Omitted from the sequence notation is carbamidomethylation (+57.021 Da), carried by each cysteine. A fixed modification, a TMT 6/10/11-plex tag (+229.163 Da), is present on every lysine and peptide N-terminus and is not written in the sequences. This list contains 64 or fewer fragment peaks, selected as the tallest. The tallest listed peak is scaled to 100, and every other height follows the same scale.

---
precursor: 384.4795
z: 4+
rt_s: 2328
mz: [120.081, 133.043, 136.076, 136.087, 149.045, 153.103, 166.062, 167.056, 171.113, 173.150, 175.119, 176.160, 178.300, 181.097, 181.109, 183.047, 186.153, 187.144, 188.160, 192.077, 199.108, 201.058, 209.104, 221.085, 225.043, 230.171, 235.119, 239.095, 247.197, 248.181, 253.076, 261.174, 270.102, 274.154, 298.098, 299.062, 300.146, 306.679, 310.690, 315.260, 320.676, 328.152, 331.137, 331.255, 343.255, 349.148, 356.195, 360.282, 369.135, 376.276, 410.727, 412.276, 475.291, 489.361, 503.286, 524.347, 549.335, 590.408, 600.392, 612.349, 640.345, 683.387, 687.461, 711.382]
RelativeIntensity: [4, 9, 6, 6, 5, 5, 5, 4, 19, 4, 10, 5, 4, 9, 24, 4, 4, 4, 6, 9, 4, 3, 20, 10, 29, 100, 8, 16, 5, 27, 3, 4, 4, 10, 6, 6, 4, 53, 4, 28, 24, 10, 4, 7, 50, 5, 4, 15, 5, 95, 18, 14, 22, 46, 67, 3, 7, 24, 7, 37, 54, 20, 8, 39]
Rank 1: LCHAHPTLK (99%)
Mods: only the fixed ones
Error: +2.2 ppm
Share of listed intensity explained: 67%
Bonds covered: 8 of 8
From protein: Acyl-coenzyme A thioesterase 11 (Acot11, Q8VHQ9)
Protein's organism: Mus musculus
Observed mass: 1533.889 Da
Stretches of unproven order: none
Fragment assignments: imm(C(cam)) at 133.043; int. PT-CO at 171.113; int. PT-H2O at 181.097; int. HA-CO at 181.109; int. PT at 199.108; int. HA at 209.104; intact tag at 230.171; int. HP at 235.119; int. CH-CO at 270.102; int. CH at 298.098; a1 at 315.260; b3^2 at 320.676; b1 at 343.255; b4^2 at 356.195; int. CHA at 369.135; y1 at 376.276; a2 at 475.291; y2 at 489.361; b2 at 503.286; y3 at 590.408; a3 at 612.349; b3 at 640.345; a4 at 683.387; y4 at 687.461; b4 at 711.382

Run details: The sample under study is from Mus musculus. Sample details: material: spinal cord, Triton X-100 insoluble fraction; extract: 0.5% Triton X-100 insoluble fraction. The peptides result from digestion with trypsin. Analysis was carried out on Orbitrap Fusion Lumos.